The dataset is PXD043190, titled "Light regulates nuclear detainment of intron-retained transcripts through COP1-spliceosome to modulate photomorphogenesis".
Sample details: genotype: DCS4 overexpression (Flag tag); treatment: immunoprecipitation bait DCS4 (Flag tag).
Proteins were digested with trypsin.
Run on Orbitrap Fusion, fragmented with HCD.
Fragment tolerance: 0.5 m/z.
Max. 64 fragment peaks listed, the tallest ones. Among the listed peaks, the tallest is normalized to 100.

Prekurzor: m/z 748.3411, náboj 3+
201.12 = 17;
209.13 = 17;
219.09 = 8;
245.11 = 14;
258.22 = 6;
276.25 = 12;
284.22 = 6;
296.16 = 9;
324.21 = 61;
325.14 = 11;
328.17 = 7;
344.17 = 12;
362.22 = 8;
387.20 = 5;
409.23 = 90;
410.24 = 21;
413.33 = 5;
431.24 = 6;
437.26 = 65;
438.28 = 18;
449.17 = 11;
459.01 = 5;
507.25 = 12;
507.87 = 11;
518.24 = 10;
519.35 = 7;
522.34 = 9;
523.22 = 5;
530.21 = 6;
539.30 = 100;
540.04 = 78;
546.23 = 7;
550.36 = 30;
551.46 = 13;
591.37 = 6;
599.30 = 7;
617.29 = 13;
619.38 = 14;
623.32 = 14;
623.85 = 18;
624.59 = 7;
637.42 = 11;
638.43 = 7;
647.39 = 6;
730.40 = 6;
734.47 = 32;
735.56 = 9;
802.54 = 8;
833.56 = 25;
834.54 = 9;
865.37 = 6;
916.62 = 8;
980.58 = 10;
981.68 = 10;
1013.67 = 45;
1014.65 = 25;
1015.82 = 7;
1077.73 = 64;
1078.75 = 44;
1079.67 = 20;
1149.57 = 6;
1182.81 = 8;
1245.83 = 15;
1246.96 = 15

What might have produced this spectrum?
(pyro)-QPDLLSMDDPAPM(ox)VSELEEK
Estimated confidence: secure
Other possibilities: none

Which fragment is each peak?
209.13 b2
258.22 y2-H2O
276.25 y2
296.16 a3
324.21 b3
387.20 y3-H2O
437.26 b4
438.28 b4 M+1
518.24 y4
522.34 a5
539.30 b10-H2O(2+) or y9(2+)
550.36 b5
551.46 b5 M+1
619.38 b6-H2O
623.32 y11(2+) or b12-H2O(2+)
637.42 b6
647.39 y5
734.47 y6
735.56 y6 M+1
833.56 y7
834.54 y7 M+1
865.37 b8-H2O
980.58 y8
1077.73 y9
1078.75 y9 M+1
1149.57 b11-NH3
1245.83 y11
1246.96 y11 M+1

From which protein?
Putative clathrin assembly protein At5g35200 (At5g35200, Q9LHS0), residues 357 to 376 (other genes whose proteins hold it: 1).

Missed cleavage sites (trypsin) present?
Missed sites: 0.